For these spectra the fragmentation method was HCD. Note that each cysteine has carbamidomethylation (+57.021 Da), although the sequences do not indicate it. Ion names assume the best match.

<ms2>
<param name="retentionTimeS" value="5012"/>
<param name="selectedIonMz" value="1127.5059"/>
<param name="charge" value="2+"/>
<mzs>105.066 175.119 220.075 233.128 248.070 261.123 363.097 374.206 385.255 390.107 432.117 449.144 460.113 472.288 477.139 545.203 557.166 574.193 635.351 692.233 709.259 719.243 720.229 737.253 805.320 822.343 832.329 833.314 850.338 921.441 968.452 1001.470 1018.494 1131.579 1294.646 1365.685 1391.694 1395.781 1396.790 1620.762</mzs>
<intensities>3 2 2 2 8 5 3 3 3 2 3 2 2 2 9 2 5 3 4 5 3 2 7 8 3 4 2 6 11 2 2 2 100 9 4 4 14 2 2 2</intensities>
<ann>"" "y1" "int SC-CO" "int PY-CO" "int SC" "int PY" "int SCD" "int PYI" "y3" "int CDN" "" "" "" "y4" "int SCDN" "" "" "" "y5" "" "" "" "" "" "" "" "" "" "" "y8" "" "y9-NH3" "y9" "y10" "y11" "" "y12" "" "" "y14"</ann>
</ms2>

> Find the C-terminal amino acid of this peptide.
Arginine, written R.

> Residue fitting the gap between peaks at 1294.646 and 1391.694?
The interval measures 97.048 and matches proline (P), residue mass 97.053.

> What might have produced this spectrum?
EEKSCDNPYIPNGDYSPLR
Est. probability: 99%
Other contenders: none found

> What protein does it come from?
Complement factor H (CFH, P08603), residues 263 to 281.

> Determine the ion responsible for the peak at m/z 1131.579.
The ion at m/z 1131.579 is y10, corresponding to the last 10 residues (IPNGDYSPLR), charge 1+.

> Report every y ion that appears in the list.
y1, y3, y4, y5, y8, y9, y10, y11, y12 and y14.

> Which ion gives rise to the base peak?
Identity of m/z 1018.494: y9 - the last 9 residues (PNGDYSPLR), charge 1+.